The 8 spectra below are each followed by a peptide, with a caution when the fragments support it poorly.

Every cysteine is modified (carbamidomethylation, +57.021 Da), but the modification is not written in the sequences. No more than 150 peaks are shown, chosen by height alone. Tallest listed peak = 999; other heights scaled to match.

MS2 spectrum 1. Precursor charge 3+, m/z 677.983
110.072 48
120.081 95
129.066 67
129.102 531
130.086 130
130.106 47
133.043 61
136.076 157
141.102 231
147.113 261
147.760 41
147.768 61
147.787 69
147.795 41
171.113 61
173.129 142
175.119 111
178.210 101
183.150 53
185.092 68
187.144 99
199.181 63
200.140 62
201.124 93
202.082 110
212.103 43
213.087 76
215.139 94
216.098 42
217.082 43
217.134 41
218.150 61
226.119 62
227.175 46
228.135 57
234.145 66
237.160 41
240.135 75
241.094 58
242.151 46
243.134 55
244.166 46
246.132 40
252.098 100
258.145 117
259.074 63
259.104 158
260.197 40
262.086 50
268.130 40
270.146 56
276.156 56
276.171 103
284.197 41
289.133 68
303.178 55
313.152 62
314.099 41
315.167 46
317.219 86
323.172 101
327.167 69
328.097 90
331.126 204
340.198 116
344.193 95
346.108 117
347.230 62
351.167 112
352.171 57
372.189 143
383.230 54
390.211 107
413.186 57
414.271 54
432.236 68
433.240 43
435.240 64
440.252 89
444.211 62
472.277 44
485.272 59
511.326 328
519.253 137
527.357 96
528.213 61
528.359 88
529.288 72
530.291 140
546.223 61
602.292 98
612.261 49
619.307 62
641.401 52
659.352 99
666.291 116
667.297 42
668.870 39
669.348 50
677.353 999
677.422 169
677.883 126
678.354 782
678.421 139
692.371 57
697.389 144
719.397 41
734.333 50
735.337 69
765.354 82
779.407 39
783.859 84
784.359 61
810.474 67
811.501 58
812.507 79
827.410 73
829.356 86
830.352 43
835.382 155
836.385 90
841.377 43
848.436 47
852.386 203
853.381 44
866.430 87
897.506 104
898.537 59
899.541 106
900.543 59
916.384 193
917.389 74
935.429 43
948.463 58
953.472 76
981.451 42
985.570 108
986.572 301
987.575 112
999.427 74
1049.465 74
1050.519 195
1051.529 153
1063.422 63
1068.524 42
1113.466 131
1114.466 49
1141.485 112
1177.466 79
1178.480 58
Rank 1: no reliable match

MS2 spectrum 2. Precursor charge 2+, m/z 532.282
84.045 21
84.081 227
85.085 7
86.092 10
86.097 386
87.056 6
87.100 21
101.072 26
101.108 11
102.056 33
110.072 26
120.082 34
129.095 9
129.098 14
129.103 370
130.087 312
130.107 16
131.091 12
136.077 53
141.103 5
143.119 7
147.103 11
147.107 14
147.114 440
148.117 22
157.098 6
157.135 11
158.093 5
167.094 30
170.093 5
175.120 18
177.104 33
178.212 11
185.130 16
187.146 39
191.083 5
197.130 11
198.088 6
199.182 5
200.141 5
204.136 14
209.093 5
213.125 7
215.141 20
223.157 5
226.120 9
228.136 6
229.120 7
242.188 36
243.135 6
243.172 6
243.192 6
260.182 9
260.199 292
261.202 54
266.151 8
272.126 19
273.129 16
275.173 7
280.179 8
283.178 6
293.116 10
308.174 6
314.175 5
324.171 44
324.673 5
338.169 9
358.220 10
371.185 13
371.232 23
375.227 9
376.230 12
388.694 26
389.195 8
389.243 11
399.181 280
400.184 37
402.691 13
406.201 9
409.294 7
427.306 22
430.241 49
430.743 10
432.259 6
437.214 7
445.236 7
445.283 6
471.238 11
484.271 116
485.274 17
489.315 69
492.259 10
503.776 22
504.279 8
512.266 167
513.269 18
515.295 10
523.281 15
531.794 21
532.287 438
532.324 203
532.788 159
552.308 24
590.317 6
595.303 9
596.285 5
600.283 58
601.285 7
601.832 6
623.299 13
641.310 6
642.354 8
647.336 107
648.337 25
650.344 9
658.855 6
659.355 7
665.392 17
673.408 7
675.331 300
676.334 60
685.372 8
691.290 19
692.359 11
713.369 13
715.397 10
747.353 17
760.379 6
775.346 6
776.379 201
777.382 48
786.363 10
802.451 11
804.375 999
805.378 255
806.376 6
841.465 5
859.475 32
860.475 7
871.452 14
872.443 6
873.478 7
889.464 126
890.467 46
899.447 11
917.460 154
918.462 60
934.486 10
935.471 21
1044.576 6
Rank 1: (ac)-LQN(deam)LYELK (70%); else (ac)-LQ(deam)NLYELK (20%)
The site of the modification is ambiguous.
Peak annotations (best match):
84.045 → E-H2O immonium
84.081 → K-NH3 immonium
85.085 → K-NH3 immonium 13C
86.097 → L/I immonium
87.100 → L/I immonium 13C
101.072 → Q immonium
101.108 → K immonium
102.056 → E immonium
129.103 → y1-H2O
130.087 → y1-NH3
130.107 → y1-H2O 13C
131.091 → y1-NH3 13C
136.077 → Y immonium
147.114 → y1
148.117 → y1 13C
215.141 → EL-CO internal
229.120 → N(deam)L internal
242.188 → y2-H2O
243.135 → EL internal
243.172 → y2-NH3
243.192 → y2-H2O 13C
260.199 → y2
261.202 → y2 13C
266.151 → b2-H2O
293.116 → YE internal
371.185 → a3
371.232 → y3-H2O
389.243 → y3
399.181 → b3
400.184 → b3 13C
406.201 → LYE internal
484.271 → a4
485.274 → a4 13C
512.266 → b4
513.269 → b4 13C
523.281 → precursor-H2O++
532.287 → precursor++
532.788 → precursor++ 13C
552.308 → y4
647.336 → a5
648.337 → a5 13C
665.392 → y5
675.331 → b5
676.334 → b5 13C
776.379 → a6
777.382 → a6 13C
786.363 → b6-H2O
804.375 → b6
805.378 → b6 13C
806.376 → b6 13C2
889.464 → a7
890.467 → a7 13C
899.447 → b7-H2O
917.460 → b7
918.462 → b7 13C

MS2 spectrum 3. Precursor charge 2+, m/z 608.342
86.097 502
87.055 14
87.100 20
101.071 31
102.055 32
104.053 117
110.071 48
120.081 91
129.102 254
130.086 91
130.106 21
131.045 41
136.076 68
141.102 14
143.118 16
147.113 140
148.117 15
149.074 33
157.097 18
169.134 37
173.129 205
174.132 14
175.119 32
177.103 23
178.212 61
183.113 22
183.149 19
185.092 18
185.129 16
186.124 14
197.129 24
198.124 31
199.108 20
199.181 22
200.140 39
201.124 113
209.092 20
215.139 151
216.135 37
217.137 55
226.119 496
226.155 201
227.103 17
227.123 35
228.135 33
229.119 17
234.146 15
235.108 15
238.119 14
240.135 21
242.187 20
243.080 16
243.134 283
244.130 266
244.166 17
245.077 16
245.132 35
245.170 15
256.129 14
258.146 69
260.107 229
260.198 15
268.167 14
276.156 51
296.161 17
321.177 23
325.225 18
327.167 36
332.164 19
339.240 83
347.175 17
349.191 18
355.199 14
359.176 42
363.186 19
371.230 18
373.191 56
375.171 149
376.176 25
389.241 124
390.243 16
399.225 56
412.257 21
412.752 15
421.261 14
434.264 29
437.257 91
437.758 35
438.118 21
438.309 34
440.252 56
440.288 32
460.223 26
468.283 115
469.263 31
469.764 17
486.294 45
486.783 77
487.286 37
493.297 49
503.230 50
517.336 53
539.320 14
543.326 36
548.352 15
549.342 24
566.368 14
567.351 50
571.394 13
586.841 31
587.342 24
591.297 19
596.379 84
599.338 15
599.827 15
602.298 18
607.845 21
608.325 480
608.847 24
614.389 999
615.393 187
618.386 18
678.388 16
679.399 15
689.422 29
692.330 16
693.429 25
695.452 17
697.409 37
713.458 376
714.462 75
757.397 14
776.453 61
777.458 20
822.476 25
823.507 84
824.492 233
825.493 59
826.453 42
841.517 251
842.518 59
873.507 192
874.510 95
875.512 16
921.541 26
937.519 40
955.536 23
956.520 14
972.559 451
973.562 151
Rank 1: (ac)-SIMQVPKLEK as its M+1 isotope (99%)
Mods: acetylation on the N-terminus | Monoisotopic mass: 1213.6740 Da | Share of listed intensity explained: 60%
Peak annotations:
86.097 → L/I immonium
87.100 → L/I immonium 13C
101.071 → Q immonium
102.055 → a1
104.053 → M immonium
129.102 → y1-H2O
130.086 → y1-NH3
130.106 → y1-H2O 13C
147.113 → y1
148.117 → y1 13C
169.134 → VP-CO internal
197.129 → VP internal
200.140 → QV-CO internal
215.139 → a2
217.137 → IM-CO internal
226.155 → PK internal
228.135 → QV internal
242.187 → KL internal
243.134 → b2
245.132 → IM internal
258.146 → y2-H2O
260.107 → MQ internal
276.156 → y2
325.225 → VPK internal
339.240 → PKL internal
359.176 → MQV internal
371.230 → y3-H2O
373.191 → IMQ internal
389.241 → y3
390.243 → y3 13C
412.257 → y7-H2O++
412.752 → y7-NH3++
421.261 → y7++
438.309 → VPKL internal
468.283 → PKLE internal
486.783 → y8++
487.286 → y8++ 13C
517.336 → y4
543.326 → y9++
596.379 → y5-H2O
599.338 → precursor-NH3++
607.845 → precursor++
614.389 → y5
615.393 → y5 13C
695.452 → y6-H2O
713.458 → y6
714.462 → y6 13C
823.507 → y7-H2O
824.492 → y7-NH3
825.493 → y7-NH3 13C
826.453 → b7
841.517 → y7
842.518 → y7 13C
955.536 → y8-NH3
972.559 → y8
973.562 → y8 13C

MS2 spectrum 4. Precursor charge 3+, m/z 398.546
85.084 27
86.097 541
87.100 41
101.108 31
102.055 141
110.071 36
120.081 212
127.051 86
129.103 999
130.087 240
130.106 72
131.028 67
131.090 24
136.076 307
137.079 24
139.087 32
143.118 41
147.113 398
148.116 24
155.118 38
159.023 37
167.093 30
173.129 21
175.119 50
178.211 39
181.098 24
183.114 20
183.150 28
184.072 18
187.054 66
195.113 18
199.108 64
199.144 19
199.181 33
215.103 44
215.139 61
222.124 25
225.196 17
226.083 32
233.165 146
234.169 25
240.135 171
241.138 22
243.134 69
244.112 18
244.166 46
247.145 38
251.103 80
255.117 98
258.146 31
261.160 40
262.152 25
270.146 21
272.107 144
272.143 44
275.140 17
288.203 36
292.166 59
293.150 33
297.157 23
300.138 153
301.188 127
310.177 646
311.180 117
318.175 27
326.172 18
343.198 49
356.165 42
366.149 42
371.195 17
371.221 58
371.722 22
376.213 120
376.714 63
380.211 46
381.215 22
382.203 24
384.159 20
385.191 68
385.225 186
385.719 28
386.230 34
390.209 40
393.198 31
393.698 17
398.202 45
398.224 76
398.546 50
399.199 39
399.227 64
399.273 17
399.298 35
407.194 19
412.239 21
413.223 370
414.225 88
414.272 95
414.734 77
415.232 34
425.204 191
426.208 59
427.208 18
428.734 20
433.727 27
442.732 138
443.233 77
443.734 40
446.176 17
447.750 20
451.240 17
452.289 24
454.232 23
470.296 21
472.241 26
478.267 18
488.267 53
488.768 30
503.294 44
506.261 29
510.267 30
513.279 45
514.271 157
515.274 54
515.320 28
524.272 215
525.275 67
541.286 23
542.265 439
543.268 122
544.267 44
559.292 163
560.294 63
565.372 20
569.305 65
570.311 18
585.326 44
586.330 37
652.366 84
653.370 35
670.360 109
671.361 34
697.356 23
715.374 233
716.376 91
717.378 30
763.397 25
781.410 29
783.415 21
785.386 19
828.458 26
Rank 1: (ac)-VMQLVRDYK (70%); else (ac)-VMQLRVDYK (20%)
The peaks leave doubt about the order of one residue pair.
Peak annotations (best match):
86.097 → L/I immonium
87.100 → L/I immonium 13C
101.108 → K immonium
129.103 → y1-H2O
130.087 → y1-NH3
130.106 → y1-H2O 13C
131.090 → y1-NH3 13C
136.076 → Y immonium
137.079 → Y immonium 13C
147.113 → y1
148.116 → y1 13C
255.117 → b2-H2O
292.166 → y2-H2O
293.150 → y2-NH3
310.177 → y2
311.180 → y2 13C
384.159 → b3-NH3
385.225 → b6++
398.546 → precursor+++
407.194 → y3-H2O
425.204 → y3
426.208 → y3 13C
427.208 → y3 13C2
514.271 → b4
515.274 → b4 13C
524.272 → b8++

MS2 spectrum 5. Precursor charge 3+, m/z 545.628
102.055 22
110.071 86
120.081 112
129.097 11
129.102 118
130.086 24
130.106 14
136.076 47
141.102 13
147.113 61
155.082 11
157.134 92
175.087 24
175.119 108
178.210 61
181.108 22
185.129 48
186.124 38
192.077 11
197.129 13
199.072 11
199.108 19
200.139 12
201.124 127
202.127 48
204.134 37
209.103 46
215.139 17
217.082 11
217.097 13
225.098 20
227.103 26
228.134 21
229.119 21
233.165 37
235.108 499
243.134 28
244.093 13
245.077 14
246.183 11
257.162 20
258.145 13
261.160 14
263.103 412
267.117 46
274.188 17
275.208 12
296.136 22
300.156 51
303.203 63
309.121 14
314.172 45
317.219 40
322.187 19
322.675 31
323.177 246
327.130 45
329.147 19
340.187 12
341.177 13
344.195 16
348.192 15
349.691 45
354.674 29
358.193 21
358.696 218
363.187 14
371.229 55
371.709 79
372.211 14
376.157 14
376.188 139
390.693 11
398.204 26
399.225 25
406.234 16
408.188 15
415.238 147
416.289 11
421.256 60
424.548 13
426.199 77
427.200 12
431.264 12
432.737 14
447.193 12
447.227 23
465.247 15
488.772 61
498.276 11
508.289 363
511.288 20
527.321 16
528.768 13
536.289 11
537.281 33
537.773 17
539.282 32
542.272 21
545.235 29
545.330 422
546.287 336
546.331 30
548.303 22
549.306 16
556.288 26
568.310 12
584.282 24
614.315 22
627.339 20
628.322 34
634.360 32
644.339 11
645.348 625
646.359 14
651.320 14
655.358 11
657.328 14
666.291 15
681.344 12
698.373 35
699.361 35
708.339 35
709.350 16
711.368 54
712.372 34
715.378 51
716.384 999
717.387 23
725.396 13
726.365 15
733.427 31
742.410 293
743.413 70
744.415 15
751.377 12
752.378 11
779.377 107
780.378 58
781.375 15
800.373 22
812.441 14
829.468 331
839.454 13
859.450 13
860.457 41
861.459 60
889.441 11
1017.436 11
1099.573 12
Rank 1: FGKIDM(ox)ALPGGDVIGK as its M+1 isotope (99%)
Mods: oxidation on M6 | Monoisotopic mass: 1632.8545 Da | Share of listed intensity explained: 35%
Peak annotations:
120.081 → F immonium
129.102 → y1-H2O
130.086 → y1-NH3
130.106 → y1-H2O 13C
147.113 → y1
186.124 → y2-H2O
204.134 → y2
317.219 → y3
327.130 → PGGD internal
329.147 → GGDV internal
354.674 → b6++
371.709 → y8++
372.211 → y8++ 13C
376.157 → IDM(ox) internal
416.289 → y4
426.199 → PGGDV internal
427.200 → PGGDV internal 13C
447.193 → IDM(ox)A internal
539.282 → PGGDVI internal
644.339 → b6-CH4SO
645.348 → b6-CH4SO 13C
646.359 → b6-CH4SO 13C2
708.339 → b6
709.350 → b6 13C
715.378 → b7-CH4SO
716.384 → b7-CH4SO 13C
717.387 → b7-CH4SO 13C2
742.410 → y8
743.413 → y8 13C
744.415 → y8 13C2
751.377 → a7
752.378 → a7 13C
779.377 → b7
780.378 → b7 13C
781.375 → b7 13C2

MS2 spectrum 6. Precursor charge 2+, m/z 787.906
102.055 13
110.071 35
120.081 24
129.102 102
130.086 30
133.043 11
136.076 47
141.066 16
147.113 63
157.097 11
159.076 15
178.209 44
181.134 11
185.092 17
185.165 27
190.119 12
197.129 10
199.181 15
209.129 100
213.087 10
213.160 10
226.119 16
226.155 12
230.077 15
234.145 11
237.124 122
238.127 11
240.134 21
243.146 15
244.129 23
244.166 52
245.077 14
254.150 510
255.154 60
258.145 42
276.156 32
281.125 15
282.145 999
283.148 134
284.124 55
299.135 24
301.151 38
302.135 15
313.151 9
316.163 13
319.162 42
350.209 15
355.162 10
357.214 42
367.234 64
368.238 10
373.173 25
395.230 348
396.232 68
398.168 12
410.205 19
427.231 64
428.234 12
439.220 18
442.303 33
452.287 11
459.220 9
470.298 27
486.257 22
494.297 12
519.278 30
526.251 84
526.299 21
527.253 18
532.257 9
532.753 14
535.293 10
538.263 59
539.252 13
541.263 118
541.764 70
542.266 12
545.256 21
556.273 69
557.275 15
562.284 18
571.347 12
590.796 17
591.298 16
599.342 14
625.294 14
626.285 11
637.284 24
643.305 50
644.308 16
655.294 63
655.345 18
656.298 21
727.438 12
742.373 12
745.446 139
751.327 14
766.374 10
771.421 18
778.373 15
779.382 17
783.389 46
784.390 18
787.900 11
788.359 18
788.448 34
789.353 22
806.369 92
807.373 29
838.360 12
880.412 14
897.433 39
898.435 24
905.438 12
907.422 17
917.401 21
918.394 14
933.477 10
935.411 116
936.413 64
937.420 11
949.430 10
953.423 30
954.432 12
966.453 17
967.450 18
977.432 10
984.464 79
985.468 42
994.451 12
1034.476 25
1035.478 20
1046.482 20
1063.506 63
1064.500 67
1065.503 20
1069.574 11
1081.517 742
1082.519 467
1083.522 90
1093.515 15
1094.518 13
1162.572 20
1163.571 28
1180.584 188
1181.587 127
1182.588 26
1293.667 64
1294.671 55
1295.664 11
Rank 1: no confident match

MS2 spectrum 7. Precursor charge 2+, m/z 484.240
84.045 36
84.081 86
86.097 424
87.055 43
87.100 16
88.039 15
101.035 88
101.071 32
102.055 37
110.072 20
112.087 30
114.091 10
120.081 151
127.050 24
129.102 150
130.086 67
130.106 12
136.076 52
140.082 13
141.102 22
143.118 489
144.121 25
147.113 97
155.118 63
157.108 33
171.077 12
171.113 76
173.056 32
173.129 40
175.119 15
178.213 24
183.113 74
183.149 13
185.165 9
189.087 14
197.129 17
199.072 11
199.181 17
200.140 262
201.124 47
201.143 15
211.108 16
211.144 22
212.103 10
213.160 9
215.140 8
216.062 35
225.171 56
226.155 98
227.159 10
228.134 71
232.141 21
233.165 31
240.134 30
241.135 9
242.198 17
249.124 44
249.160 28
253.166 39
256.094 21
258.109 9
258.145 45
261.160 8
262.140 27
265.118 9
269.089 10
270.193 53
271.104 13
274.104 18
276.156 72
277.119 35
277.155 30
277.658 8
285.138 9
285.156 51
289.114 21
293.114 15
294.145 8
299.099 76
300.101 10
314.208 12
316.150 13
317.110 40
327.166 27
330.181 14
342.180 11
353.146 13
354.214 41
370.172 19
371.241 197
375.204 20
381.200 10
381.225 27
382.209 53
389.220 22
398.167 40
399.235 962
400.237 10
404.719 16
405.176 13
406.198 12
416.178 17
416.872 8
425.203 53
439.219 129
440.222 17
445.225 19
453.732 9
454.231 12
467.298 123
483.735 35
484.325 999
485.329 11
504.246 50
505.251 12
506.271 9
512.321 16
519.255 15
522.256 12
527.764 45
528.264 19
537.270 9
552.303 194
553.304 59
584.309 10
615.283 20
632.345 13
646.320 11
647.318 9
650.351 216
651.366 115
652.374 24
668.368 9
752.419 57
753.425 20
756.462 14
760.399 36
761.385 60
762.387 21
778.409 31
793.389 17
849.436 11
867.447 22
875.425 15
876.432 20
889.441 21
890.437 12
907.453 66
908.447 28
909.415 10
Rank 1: (ac)-GDTVLYEK as its M+1 isotope (90%)
Mods: acetylation on the N-terminus | Monoisotopic mass: 965.4706 Da | Share of listed intensity explained: 22%
Peak annotations:
84.045 → E-H2O immonium
84.081 → K-NH3 immonium
86.097 → L/I immonium
87.100 → L/I immonium 13C
88.039 → D immonium
102.055 → E immonium
129.102 → y1-H2O
130.086 → y1-NH3
130.106 → y1-H2O 13C
136.076 → Y immonium
147.113 → y1
258.145 → y2-H2O
276.156 → y2
277.155 → y2 13C
439.219 → y3
440.222 → y3 13C
552.303 → y4
553.304 → y4 13C
651.366 → y5
652.374 → y5 13C
752.419 → y6
753.425 → y6 13C
849.436 → y7-H2O
867.447 → y7

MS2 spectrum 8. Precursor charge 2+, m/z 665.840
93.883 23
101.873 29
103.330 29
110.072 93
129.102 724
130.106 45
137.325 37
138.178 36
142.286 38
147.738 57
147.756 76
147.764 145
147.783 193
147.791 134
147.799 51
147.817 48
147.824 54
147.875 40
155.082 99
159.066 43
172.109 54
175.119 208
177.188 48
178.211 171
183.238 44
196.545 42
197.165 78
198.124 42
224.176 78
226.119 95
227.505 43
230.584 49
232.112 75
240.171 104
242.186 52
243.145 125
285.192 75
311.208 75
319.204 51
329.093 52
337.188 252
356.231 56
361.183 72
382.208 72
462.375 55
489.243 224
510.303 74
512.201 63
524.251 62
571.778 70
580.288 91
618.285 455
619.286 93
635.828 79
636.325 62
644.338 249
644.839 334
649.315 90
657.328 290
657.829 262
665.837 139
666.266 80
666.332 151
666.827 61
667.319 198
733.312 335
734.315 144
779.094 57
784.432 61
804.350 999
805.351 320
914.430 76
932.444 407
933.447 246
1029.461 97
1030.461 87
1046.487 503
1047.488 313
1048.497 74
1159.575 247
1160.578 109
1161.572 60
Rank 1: not identified

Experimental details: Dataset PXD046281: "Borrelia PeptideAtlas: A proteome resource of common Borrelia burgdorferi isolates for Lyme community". Material from Borreliella burgdorferi was analysed.